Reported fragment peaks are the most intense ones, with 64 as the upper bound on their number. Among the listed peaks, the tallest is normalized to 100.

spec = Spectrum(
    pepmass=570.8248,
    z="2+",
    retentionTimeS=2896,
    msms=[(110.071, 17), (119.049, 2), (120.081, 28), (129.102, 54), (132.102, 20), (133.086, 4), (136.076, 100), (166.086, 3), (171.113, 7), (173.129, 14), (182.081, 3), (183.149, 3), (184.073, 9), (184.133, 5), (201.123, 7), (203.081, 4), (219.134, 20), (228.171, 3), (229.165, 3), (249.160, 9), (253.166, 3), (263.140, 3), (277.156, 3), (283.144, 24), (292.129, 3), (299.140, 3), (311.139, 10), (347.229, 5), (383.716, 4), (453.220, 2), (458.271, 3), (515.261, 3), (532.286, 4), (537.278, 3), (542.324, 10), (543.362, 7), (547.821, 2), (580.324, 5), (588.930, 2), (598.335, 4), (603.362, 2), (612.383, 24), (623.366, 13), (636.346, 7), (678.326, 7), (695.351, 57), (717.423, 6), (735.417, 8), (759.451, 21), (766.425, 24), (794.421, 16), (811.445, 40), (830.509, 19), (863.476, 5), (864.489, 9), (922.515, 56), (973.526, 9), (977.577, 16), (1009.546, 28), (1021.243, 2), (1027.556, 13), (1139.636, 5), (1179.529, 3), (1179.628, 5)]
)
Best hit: YFIRDVKSL - 0.99
Elemental formula: C54H85N13O14; Monoisotopic mass: 1139.6339 Da; Error: +1.0 ppm; Backbone bonds with an ion: 8 of 8; From protein: DNA mismatch repair protein Msh3 (MSH3, P20585); Position in protein: 996-1004; Precursor neutral mass: 1139.635 Da; Residues whose order the peaks leave open: none
Identified fragments:
imm(F): 120.081
y1+: 132.102
imm(Y): 136.076
y2-H2O+: 201.123
y2+: 219.134
internal-VK: 228.171
a2+: 283.144
b2+: 311.139
y3+: 347.229
internal-FIRD: 532.286
b4+: 580.324
b5-NH3+: 678.326
b5+: 695.351
y6+: 717.423
a6+: 766.425
b6+: 794.421
y7+: 830.509
b7+: 922.515
y8+: 977.577
b8+: 1009.546

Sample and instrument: Sample source (organism): Homo sapiens. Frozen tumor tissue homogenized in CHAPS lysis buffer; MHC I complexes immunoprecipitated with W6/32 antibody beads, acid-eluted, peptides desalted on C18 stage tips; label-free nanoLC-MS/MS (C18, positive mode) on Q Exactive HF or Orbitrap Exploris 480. Enzyme: none (no digestion step).